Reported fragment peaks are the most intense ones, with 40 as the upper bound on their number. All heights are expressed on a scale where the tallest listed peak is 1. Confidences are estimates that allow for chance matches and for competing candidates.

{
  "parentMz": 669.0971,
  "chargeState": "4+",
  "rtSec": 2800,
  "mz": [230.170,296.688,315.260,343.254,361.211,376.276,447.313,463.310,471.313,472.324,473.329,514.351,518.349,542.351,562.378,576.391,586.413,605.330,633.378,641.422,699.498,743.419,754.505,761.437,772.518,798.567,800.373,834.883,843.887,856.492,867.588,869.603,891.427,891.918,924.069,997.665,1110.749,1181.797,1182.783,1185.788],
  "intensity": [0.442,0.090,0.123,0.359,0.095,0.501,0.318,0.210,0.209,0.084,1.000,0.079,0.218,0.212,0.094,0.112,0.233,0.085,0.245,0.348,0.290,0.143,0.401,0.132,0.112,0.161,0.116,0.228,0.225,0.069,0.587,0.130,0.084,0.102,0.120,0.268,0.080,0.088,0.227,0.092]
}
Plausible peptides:
1. [TMT6plex]-MPFPVN[Deamidated]HGASSEDSLLQDAAK[TMT6plex] (0.80)
Precursor neutral mass: 2672.359 Da
Peak assignments: 230.170 (whole tag), 361.211 (b1), 376.276 (y1), 447.313 (y2), 518.349 (y3), 605.330 (b3), 633.378 (y4), 743.419 (y5-H2O), 761.437 (y5), 800.373 (b13++), 834.883 (b14-H2O++), 843.887 (b14++), 891.427 (b15-H2O++), 891.918 (b15-NH3++)

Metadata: The biological source of the sample is Rattus norvegicus. Experimental condition: material: adenohypophysis; multiplexed conditions: negative control and GnRH (gonadorelin) treated. Protease for the digest: trypsin. Fragment spectra were generated by HCD and measured on Q Exactive HF.